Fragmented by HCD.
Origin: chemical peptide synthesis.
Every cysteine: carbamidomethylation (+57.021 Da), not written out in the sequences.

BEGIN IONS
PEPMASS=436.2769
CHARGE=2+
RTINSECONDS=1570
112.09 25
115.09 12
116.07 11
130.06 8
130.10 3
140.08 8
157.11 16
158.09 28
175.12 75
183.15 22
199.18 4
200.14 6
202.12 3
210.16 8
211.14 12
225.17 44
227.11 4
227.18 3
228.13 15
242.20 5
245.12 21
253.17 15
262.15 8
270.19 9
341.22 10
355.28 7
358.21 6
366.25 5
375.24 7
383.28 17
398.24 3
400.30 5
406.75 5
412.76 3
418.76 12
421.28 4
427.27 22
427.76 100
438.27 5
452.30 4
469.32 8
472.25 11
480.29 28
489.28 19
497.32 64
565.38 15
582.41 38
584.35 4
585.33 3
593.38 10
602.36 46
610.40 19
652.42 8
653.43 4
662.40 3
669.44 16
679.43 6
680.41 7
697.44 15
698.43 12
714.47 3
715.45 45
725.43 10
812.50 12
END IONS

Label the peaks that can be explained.
427.76 precursor-NH3++ | 175.12 y1 | 497.32 b4 | 602.36 y5 | 715.45 y6 | 582.41 a5 | 480.29 b4-NH3 | 158.09 y1-NH3 | 112.09 imm(R-NH3) | 427.27 precursor-H2O++ | 245.12 y2-NH3 | 489.28 y4 | 610.40 b5 | 383.28 b3 | 669.44 a6 | 157.11 y1-H2O | 253.17 b2-NH3 | 697.44 b6 | 228.13 internal-LN | 472.25 y4-NH3 | 341.22 internal-LLN | 593.38 b5-NH3 | 270.19 b2 | 262.15 y2 | 469.32 a4 | 375.24 y3 | 680.41 b6-NH3 | 355.28 a3 | 358.21 y3-NH3 | 679.43 b6-H2O | 200.14 internal-LN-CO | 366.25 b3-NH3 | 242.20 a2 | 584.35 y5-H2O | 199.18 internal-LL-CO | 585.33 y5-NH3 | 227.18 internal-LL

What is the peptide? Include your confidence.
RLLNLSR (almost certain)

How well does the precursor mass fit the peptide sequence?
The calculated m/z equals 436.2772; accordingly, the error equals -0.8 ppm.

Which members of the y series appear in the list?
y1, y2, y3, y4, y5 and y6.